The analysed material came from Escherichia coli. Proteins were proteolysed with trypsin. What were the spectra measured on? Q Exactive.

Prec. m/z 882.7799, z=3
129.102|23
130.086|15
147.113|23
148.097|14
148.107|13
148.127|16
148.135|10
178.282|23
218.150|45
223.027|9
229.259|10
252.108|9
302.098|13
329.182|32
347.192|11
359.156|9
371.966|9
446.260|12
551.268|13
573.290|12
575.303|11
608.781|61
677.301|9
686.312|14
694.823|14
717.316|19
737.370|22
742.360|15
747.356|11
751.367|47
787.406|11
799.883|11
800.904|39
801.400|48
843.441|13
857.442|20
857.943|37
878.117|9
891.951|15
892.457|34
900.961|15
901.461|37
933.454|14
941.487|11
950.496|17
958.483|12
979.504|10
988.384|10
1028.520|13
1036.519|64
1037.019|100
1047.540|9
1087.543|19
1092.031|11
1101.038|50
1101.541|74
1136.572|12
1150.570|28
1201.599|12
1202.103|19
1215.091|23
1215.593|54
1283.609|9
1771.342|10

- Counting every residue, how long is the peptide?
  A total of 25 residues.

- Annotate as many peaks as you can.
  147.113 → y1
218.150 → y2
347.192 → y3
446.260 → y4
575.303 → y5
747.356 → y7
933.454 → y9
359.156 → b4
717.316 → b7
551.268 → b10(2+)
608.781 → b11(2+)
694.823 → b13(2+)
751.367 → b14(2+)
800.904 → b15(2+)
857.442 → b16(2+)
900.961 → b17(2+)
950.496 → b18(2+)
1036.519 → b20(2+)
1101.038 → b21(2+)
1150.570 → b22(2+)
1215.091 → b23(2+)
129.102 → y1-H2O
130.086 → y1-NH3
329.182 → y3-H2O
1028.520 → y10-H2O
686.312 → b13-NH3(2+)
742.360 → b14-H2O(2+)
891.951 → b17-H2O(2+)
941.487 → b18-H2O(2+)
1092.031 → b21-H2O(2+)
302.098 → int(GDE)
801.400 → b15(2+)+i
857.943 → b16(2+)+i
1037.019 → b20(2+)+i
1101.541 → b21(2+)+i
1215.593 → b23(2+)+i

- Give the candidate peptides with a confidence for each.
  ASEASRDRVEDATLVLSVGDEVEAK
Posterior probability: 99%

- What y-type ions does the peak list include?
  y1, y2, y3, y4, y5, y7 and y9.

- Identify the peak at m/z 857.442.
  mz=857.442; ion=b16(2+); description=the first 16 residues (ASEASRDRVEDATLVL), charge 2+